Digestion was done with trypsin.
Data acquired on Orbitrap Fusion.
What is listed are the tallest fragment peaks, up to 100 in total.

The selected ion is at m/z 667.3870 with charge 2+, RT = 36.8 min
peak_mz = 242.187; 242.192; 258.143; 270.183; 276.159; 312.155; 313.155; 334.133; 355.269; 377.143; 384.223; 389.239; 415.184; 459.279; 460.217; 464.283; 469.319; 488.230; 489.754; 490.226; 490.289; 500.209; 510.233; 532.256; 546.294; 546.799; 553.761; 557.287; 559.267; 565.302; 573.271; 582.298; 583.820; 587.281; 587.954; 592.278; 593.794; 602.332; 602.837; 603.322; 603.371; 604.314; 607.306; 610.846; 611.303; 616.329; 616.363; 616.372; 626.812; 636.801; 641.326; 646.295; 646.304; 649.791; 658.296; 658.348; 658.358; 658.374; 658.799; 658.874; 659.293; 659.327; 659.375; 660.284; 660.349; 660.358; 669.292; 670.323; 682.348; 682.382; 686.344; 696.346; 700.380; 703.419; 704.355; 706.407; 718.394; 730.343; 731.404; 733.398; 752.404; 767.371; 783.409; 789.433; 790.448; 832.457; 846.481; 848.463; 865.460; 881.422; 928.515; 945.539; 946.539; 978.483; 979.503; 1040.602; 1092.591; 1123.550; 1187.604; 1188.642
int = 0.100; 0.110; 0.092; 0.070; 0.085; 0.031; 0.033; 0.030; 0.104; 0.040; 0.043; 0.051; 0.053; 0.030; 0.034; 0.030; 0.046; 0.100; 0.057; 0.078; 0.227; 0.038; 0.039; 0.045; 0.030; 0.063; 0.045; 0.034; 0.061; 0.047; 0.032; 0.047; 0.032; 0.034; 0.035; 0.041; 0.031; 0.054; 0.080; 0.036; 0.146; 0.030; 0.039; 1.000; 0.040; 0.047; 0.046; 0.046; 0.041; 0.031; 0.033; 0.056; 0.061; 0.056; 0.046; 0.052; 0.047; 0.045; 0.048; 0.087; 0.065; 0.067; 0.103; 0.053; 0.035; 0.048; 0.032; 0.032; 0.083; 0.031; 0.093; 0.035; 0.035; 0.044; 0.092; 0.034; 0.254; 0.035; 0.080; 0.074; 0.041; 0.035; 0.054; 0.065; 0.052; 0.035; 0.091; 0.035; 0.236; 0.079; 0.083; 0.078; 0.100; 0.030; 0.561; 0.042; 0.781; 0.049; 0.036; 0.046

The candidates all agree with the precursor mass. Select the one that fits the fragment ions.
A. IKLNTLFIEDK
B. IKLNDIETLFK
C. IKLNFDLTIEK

It is C, IKLNFDLTIEK. The counts of b and y ions that match are 8 for A, 9 for B and 16 for C.

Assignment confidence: 99%
Labelled peaks: 242.187 b2 | 258.143 y2-H2O | 276.159 y2 | 355.269 b3 | 377.143 NFD internal | 389.239 y3 | 469.319 b4 | 490.226 LNFD internal | 490.289 y4 | 546.799 y9++ | 602.332 y10-NH3++ | 602.837 y10-NH3++ isotope | 603.371 y5 | 610.846 y10++ | 616.372 b5 | 658.374 precursor-H2O++ | 658.874 precursor-NH3++ | 659.375 precursor-NH3++ isotope | 700.380 y6-H2O | 718.394 y6 | 731.404 b6 | 865.460 y7 | 928.515 b8-NH3 | 945.539 b8 | 979.503 y8 | 1040.602 b9-H2O | 1092.591 y9